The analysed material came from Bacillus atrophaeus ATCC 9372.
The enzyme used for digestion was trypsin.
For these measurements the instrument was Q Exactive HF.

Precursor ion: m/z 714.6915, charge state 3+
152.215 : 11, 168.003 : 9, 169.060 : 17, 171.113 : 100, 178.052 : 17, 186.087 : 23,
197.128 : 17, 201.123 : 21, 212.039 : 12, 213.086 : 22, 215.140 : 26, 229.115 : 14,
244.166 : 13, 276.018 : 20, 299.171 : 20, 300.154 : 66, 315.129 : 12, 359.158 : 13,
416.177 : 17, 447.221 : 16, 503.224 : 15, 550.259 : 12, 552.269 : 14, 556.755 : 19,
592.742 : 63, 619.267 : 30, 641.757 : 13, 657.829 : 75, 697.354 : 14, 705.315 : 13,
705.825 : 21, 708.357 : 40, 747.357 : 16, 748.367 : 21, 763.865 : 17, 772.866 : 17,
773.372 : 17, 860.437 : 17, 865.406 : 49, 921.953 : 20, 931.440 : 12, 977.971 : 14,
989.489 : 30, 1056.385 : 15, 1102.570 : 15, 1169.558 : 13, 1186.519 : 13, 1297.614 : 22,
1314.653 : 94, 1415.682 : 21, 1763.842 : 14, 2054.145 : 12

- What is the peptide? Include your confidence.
  AVEIGQETPDIELKGDNGEK (secure, 99%)

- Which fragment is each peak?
  b2 = 171.11, int(GQ) = 186.09, int(VE-CO) = 201.12, int(PD) = 213.09, int(VE) = 229.12, int(IGQ) = 299.17, b3 = 300.15, int(GQE) = 315.13, int(GQET) = 416.18, y4 = 447.22, y6 = 619.27, y12++ = 657.83, y13++ = 708.36, y7 = 747.36, y14-H2O++ = 763.87, y14++ = 772.87, y14++ M+1 = 773.37, y8 = 860.44, y16++ = 865.41, y17++ = 921.95, y18-NH3++ = 977.97, y9 = 989.49, y10 = 1102.57, y12-NH3 = 1297.61, y12 = 1314.65, y13 = 1415.68

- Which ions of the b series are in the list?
  b2 and b3.

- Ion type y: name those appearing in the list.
  y4, y6, y7, y8, y9, y10, y12, y13, y14, y16 and y17.